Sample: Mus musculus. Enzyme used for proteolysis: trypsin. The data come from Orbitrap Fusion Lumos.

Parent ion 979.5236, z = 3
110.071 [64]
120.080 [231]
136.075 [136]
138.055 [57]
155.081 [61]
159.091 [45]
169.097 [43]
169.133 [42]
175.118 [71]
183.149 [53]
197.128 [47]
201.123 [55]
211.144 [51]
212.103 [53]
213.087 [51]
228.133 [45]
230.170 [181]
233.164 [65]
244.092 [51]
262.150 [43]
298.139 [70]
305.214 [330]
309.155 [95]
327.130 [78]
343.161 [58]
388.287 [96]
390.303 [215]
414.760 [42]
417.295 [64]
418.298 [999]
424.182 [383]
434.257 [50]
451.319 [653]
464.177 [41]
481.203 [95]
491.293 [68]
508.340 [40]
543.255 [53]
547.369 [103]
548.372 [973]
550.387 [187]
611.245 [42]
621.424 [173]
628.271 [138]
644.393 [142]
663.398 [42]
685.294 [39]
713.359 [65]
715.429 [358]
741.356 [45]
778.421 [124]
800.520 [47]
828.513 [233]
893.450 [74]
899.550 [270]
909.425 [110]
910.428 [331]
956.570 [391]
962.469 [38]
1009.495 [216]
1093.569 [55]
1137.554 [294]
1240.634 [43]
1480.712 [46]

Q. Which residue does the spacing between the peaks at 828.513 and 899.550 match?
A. Here the gap is 71.037, a match for alanine (A) with its residue mass of 71.037.

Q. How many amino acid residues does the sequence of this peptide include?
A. The peptide has 22 residues.

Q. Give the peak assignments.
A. [(120.080, "F immonium"), (155.081, "internal GP"), (201.123, "internal LS"), (212.103, "internal PN"), (213.087, "internal DP"), (298.139, "internal PEA"), (305.214, "cleaved tag"), (309.155, "internal PPN"), (327.130, "internal PND"), (390.303, "a1+"), (418.298, "b1+"), (424.182, "internal PPND"), (451.319, "y1+"), (548.372, "y2+"), (628.271, "internal PPNDFG"), (644.393, "b3+"), (663.398, "y3+"), (715.429, "b4+"), (778.421, "y4+"), (800.520, "a5+"), (828.513, "b5+"), (893.450, "y5+"), (899.550, "b6+"), (956.570, "b7+"), (962.469, "y6-H2O+"), (1093.569, "y7+"), (1240.634, "y8+")]

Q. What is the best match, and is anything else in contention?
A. [TMTpro]-IPEALAGPPNDFGLFLSDDDPK[TMTpro], 99%

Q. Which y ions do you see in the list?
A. y1, y2, y3, y4, y5, y7 and y8.

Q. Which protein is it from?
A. Talin-1 (Tln1, P26039), residues 36 to 57.

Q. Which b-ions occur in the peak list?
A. b1, b3, b4, b5, b6 and b7.

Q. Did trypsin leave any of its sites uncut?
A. There are none.